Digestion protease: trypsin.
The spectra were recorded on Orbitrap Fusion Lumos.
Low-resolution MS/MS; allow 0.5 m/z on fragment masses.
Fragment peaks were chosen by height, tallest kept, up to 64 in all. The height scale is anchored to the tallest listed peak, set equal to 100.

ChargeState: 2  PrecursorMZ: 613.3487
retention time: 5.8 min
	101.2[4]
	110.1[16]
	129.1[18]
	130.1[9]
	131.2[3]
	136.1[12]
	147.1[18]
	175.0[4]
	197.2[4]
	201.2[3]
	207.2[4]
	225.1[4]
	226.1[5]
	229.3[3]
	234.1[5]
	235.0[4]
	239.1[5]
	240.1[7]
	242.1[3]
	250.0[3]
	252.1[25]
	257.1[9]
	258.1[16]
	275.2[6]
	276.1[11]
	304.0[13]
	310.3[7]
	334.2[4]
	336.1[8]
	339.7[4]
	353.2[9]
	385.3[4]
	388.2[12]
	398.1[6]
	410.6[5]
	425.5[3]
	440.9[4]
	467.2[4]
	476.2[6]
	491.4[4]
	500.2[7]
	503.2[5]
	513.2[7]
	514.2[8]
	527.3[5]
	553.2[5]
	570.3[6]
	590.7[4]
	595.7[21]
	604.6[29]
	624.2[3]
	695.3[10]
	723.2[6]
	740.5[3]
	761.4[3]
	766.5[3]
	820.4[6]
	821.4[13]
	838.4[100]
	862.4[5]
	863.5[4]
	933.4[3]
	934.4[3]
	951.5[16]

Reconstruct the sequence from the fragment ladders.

Precursor record: m/z 613.3487 | charge 2+ | neutral mass 1224.683 Da.

y fragments, read from the C-terminus, starting with one water and one proton (19.018):
y1 147.1: +128.1 = K/Q
y2 275.2: +128.1 = K/Q
y3 388.2: +113.0 = L/I
y4 503.2: +115.0 = D
Mass difference, last y ion to MH+: 722.5 = a gap, left open

For the b series, read from the N-terminus and start from a proton (1.007):
b2 242.1: +241.1 = possibly K/Q + L/I
b3 398.1: +156.0 = R
b4 527.3: +129.2 = E
b5 624.2: +96.9 = P
b7 838.4: +214.2 = possibly D + V, or L/I + T
b8 951.5: +113.1 = L/I
Taking water and the last b ion from MH+ leaves 256.2 = perhaps K/Q + K/Q

Across the two ladders, b 624.2 to the complement of y 503.2: 99.3 = V

Result: [gap 241.1]REPVDL(K/Q)(K/Q), incomplete where a mass is shown. L is written for L/I.

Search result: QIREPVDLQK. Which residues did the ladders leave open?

241.1 = QI (calculated 241.143)
Peptide mass: 1224.683 Da (calculated).

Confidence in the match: 99%
Fragment annotation: 129.1 y1-H2O, 147.1 y1, 225.1 b2-NH3, 242.1 b2, 257.1 y2-H2O, 258.1 y2-NH3, 275.2 y2, 388.2 y3, 398.1 b3, 503.2 y4, 527.3 b4, 604.6 p-H2O^2, 624.2 b5, 820.4 b7-H2O, 821.4 b7-NH3, 838.4 b7, 933.4 b8-H2O, 951.5 b8